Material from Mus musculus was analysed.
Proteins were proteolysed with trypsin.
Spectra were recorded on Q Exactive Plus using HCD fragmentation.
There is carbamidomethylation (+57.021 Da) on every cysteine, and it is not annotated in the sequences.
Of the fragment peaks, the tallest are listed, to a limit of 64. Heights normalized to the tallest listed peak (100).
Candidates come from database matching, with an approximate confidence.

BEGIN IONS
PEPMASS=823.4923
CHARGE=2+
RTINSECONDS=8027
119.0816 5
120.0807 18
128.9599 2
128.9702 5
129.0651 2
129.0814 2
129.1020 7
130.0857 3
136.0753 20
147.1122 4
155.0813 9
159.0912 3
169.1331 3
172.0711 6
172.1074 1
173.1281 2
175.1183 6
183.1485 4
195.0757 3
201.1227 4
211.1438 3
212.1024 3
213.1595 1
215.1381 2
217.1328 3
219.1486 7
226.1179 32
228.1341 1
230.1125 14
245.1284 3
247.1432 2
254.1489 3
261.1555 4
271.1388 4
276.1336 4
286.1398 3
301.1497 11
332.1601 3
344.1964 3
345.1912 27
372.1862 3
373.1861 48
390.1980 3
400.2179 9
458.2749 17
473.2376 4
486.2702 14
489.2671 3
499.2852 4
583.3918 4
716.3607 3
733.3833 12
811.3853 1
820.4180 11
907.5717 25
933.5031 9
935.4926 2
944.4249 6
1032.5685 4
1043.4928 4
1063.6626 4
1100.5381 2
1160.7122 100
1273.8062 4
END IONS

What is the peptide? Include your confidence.
  PGAFIPGVPVQPVVLR [near certain]

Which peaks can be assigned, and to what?
1160.7122 y(11) | 373.1861 b(4) | 226.1179 b(3) | 345.1912 a(4) | 907.5717 y(8) | 120.0807 imm F | 458.2749 a(5) | 486.2702 b(5) | 155.0813 b(2) | 175.1183 y(1) | 1273.8062 y(12) | 183.1485 internal IP-CO | 276.1336 internal GAF | 1063.6626 y(10) | 583.3918 y(5) | 254.1489 internal PGV | 211.1438 internal IP | 129.0651 internal GA | 228.1341 internal VQ | 213.1595 internal VL